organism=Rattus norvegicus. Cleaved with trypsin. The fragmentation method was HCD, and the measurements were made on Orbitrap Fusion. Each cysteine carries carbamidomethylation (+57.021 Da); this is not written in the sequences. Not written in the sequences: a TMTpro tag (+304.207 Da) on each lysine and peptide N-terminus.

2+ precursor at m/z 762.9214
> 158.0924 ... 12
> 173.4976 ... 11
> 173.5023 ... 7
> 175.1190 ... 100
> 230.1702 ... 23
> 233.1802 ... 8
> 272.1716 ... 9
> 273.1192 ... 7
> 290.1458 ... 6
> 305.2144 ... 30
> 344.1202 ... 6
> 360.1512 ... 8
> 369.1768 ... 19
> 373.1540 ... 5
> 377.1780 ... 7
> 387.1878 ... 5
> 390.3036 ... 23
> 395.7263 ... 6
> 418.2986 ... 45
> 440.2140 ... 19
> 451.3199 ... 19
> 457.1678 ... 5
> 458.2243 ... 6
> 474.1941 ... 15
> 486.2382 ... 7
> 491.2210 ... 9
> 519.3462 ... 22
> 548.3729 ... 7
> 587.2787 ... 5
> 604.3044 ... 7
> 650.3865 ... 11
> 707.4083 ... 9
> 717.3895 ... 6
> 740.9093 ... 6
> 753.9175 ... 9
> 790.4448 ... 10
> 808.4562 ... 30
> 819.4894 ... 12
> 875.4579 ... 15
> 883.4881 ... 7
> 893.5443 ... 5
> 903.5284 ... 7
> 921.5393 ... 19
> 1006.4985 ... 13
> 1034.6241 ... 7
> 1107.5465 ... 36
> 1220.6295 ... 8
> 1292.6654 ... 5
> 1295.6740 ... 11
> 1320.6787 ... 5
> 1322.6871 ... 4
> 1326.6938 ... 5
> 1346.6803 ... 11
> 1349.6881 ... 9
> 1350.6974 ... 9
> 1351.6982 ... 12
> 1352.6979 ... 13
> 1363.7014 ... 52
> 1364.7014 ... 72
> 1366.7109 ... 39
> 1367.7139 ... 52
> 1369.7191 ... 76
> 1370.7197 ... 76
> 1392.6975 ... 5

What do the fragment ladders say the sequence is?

From precursor m/z 762.9214 and charge 2+, the neutral mass comes to 1523.828 Da.

With water plus a proton (19.018) as the starting point, the y ladder from the C-terminus reads:
y1 175.1190: +156.1012 = R
y2 290.1458: +115.0268 = D
y3 377.1780: +87.0322 = S
y4 491.2210: +114.0430 = N
y5 604.3044: +113.0834 = L/I
y6 717.3895: +113.0851 = L/I
y8 875.4579: +158.0684 = a gap, perhaps A + S, or G + T
y9 1006.4985: +131.0406 = M
y10 1107.5465: +101.0480 = T
What remains between the final y ion and the whole peptide (MH+)? 417.29 = L/I with the terminal +304.21

For the b series, read from the N-terminus and start from a proton (1.007):
b1 418.2986: +417.2913 = L/I with the terminal +304.21
b2 519.3462: +101.0476 = T
b3 650.3865: +131.0403 = M
b4 707.4083: +57.0218 = G
b5 808.4562: +101.0479 = T
b6 921.5393: +113.0831 = L/I
b7 1034.6241: +113.0848 = L/I

This spectrum was matched to LTMGTLLNSDR, which has a computed mass of 1523.830 Da. The masses do not tell L from I, so that choice is not read from the ladders.

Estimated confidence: 99%
Marked peaks: y1 at 175.1190, y2 at 290.1458, y3 at 377.1780, y4 at 491.2210, y5 at 604.3044, y6 at 717.3895, y8 at 875.4579, y9 at 1006.4985, y10 at 1107.5465, b1 at 418.2986, b2 at 519.3462, b3 at 650.3865, b4 at 707.4083, b5 at 808.4562, b6 at 921.5393, b7 at 1034.6241, y1-NH3 at 158.0924, y2-NH3 at 273.1192, y3-NH3 at 360.1512, y4-NH3 at 474.1941, y5-NH3 at 587.2787, b5-H2O at 790.4448, b6-H2O at 903.5284, a1 at 390.3036, a6 at 893.5443, parent-H2O^2 at 753.9175, cleaved tag at 305.2144